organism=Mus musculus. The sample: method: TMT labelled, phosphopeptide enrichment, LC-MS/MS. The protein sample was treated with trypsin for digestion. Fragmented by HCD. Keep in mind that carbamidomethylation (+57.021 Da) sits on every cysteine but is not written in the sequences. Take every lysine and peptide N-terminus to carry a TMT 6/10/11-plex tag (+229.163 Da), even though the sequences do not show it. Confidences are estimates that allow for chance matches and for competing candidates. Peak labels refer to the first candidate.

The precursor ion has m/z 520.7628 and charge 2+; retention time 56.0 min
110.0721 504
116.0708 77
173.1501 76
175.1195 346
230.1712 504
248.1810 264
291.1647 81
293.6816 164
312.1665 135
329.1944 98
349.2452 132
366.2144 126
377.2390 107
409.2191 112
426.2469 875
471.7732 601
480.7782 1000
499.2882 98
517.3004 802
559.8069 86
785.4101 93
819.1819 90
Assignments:
175.12,y1
329.19,y3
426.25,y4
377.24,b1
312.17,y3-NH3
409.22,y4-NH3
517.30,b3-H3PO4
349.25,a1
471.77,precursor-H3PO4²⁺
230.17,tag ion
First choice: FGT(ph)PPGR - confident
Elemental formula: C41[13C]4H71N11[15N]O14P; Calculated monoisotopic mass: 1039.5055 Da; Intensity explained: 58%; Bonds covered: 4 of 6; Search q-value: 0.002